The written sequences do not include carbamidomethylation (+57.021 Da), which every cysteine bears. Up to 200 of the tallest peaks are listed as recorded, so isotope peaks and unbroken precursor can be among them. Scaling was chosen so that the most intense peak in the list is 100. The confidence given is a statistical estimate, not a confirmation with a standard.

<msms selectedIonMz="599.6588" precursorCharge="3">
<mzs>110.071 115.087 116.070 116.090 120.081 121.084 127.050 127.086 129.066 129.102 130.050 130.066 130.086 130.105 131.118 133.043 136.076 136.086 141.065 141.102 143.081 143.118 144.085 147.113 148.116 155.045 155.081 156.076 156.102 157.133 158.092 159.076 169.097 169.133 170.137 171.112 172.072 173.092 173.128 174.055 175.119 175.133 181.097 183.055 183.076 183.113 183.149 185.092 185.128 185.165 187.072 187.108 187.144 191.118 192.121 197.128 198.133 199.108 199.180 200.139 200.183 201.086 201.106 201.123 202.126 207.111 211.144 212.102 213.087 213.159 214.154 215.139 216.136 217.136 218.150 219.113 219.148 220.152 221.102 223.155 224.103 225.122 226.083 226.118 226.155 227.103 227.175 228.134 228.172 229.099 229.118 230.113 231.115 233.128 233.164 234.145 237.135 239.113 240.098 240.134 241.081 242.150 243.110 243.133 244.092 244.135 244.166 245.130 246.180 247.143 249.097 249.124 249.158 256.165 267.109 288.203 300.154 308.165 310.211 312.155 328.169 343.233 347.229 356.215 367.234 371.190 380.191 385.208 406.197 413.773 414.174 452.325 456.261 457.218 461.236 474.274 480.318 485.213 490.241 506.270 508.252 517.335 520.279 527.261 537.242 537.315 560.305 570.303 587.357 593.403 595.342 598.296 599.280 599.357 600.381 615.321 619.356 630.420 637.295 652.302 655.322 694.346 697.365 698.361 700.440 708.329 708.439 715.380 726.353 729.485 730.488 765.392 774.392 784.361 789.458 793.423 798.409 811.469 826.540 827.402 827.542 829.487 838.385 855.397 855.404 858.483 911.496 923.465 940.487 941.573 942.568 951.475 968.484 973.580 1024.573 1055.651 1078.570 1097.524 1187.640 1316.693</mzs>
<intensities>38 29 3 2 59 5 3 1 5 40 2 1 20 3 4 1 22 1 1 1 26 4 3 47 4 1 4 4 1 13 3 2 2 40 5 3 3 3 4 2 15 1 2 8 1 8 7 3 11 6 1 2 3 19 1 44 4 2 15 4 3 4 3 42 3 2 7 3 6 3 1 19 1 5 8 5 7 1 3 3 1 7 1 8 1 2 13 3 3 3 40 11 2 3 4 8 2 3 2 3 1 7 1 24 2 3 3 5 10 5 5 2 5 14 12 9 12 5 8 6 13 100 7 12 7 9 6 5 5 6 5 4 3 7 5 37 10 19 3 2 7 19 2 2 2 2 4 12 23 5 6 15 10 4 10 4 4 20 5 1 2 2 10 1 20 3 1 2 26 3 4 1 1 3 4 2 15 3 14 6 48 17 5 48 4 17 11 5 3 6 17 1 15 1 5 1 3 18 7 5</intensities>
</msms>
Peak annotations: 343.233 -> y3, 120.081 -> imm F, 855.397 -> b7, 147.113 -> y1, 129.102 -> y1-H2O, 110.071 -> imm H, 474.274 -> y4, 726.353 -> b6, 587.357 -> y5, 700.440 -> y6, 130.086 -> y1-NH3, 191.118 -> a2, 485.213 -> b4, 1097.524 -> b9, 829.487 -> y7, 942.568 -> y8, 968.484 -> b8, 328.169 -> internal-MPV, 356.215 -> internal-LEI, 246.180 -> y2, 371.190 -> internal-LQE, 508.252 -> internal-EHLQ, 457.218 -> a4, 380.191 -> internal-EHL, 827.402 -> a7, 219.113 -> b2, 121.084 -> imm F M+1, 414.174 -> internal-FEH, 148.116 -> y1 M+1, 456.261 -> y4-H2O, 228.172 -> y2-H2O, 940.487 -> a8, 811.469 -> y7-H2O, 527.261 -> internal-FEHL, 243.110 -> b4²⁺, 698.361 -> a6, 192.121 -> a2 M+1
Candidate sequences:
1. AFEHLQELEIIMPVK (secure, 99%)
Mods: none | Precursor mass error: +0.2 ppm | Intensity explained: 38% | Cleavages seen: 11 of 14 | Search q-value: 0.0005 | Measured neutral mass: 1795.955 Da

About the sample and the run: Organisms in this study: Spodoptera frugiperda and Trichoplusia ni. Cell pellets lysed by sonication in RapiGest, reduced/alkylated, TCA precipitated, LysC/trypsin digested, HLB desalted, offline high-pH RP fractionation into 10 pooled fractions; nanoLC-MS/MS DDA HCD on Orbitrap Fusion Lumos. The sample: strain: Sf21; material: cells; extract: tryptic peptides, high pH reversed-phase prefractionated; method: MaxQuant Andromeda peak list, HCD FTMS. Proteins were proteolysed with trypsin. Fragments with a clear isotope pattern were recalculated as singly charged ions.